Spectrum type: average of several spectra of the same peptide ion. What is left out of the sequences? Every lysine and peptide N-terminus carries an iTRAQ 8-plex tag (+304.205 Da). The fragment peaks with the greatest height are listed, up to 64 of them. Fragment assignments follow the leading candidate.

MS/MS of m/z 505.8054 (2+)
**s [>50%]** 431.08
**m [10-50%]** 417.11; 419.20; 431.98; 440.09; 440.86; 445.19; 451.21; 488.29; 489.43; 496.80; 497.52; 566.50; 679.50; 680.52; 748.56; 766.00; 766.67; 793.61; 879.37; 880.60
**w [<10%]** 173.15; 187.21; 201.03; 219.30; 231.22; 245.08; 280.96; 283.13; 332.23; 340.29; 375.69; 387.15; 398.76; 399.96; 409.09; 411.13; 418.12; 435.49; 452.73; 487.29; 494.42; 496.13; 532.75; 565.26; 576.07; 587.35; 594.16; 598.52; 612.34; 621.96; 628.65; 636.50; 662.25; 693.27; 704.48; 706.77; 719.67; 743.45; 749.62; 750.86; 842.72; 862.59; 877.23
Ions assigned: [(245.08, "y2"), (332.23, "y3"), (419.20, "y4"), (451.21, "a2"), (496.80, "precursor-H2O++"), (679.50, "b4"), (879.37, "b6")]
Likeliest peptide: SSLSSLL
Posterior probability: 30%
Competing matches: SSISSLL 30%; SSLSSIL 30%
I/L variants: identical fragment masses.

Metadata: Derived from Arabidopsis thaliana. Fragmentation by CID. Fragment m/z values are accurate only to about 0.5.